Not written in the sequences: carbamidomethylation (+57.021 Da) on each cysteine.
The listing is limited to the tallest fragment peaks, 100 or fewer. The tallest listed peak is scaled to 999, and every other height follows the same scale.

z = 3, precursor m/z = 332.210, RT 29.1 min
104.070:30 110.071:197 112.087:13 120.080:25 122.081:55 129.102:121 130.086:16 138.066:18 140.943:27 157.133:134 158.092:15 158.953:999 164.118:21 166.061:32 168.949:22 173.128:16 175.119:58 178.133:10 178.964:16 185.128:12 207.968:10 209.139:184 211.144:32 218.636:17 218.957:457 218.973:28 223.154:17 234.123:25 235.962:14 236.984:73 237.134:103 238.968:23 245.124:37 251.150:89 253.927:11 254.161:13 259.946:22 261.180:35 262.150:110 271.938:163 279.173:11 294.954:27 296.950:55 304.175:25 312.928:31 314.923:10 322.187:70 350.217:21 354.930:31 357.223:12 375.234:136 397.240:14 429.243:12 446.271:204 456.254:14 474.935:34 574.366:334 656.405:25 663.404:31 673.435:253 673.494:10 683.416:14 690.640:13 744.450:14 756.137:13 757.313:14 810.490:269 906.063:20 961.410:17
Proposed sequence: ALHVKALSR - very high, 99%
Elemental formula: C44H79N15O11
Cleavages seen: 7 of 8
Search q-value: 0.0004
Protein: LETM1 domain-containing protein 1 (LETMD1, Q6P1Q0)
Organism: Homo sapiens
Precursor neutral mass: 993.608 Da
Residues whose order the peaks leave open: A1-L2
Ion assignments: imm H 110.071; imm R-NH3 112.087; a2+ 157.133; y1-NH3+ 158.092; y1+ 175.119; b2+ 185.128; y2-NH3+ 245.124; y2+ 262.150; y5-NH3++ 279.173; b3-H2O+ 304.175; b3+ 322.187; int(LHV) 350.217; y3-H2O+ 357.223; y3+ 375.234; y7-NH3++ 397.240; y4-NH3+ 429.243; y4+ 446.271; y5+ 574.366; y6-NH3+ 656.405; y6+ 673.435; y7+ 810.490

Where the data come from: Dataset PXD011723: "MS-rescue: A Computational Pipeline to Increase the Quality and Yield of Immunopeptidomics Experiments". The sample originates from Homo sapiens. Take into account that no protease digestion was applied to these peptides. MS/MS acquired on Orbitrap Fusion Lumos.